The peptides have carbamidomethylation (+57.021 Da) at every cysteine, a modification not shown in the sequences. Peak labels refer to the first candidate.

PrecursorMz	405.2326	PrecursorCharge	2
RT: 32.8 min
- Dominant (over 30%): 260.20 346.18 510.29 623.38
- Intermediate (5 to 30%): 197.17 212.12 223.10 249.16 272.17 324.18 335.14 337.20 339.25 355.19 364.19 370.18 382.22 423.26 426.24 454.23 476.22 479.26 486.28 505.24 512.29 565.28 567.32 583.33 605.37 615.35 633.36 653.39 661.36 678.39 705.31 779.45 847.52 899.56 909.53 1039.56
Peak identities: y5 623.38; y4 510.29; internal-LSY-H2O 346.18; y2 260.20; internal-LSY 364.19; y3 423.26; y5-H2O 605.37
Suggested sequence: ANLSYIK selected as M+1 [favoured, 75%]
Precursor neutral mass: 808.451 Da (M+1 peak)

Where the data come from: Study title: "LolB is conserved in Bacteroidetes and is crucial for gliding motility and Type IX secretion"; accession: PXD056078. Species: Flavobacterium johnsoniae. The digestion used trypsin. Instrument used: timsTOF Pro.